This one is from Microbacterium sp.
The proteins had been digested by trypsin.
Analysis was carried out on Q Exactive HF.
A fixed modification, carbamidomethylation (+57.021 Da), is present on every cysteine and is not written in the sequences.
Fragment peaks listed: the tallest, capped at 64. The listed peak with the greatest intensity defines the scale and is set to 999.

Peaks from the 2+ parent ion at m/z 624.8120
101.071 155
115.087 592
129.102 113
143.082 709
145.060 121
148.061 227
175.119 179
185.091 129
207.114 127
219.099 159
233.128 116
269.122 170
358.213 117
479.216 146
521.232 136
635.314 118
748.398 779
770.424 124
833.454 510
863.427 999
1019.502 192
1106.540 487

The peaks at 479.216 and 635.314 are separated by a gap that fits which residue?
The peaks are 156.098 apart, matching arginine (R) with residue mass 156.101.

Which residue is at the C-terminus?
Glutamate, i.e. E.

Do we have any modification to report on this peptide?
No modifications to list.

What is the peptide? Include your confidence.
AASGVDLRPYAE
Assignment confidence: 0.99

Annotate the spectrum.
115.09 a2+, 143.08 b2+, 145.06 internal SG, 148.06 y1+, 219.10 y2+, 269.12 b4-H2O+, 479.22 y4+, 635.31 y5+, 748.40 y6+, 770.42 b8+, 863.43 y7+, 1019.50 y9+, 1106.54 y10+

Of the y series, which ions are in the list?
y1, y2, y4, y5, y6, y7, y9 and y10.

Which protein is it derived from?
Cupin domain-containing protein (NMQ05_16010, A0ACD4B4Y7, Microbacterium maritypicum), residues 180 to 191.

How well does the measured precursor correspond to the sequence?
-4.1 ppm, based on a calculated m/z of 624.8146.

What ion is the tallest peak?
At m/z 863.427: y7+, corresponding to the last 7 residues (DLRPYAE), charge 1+.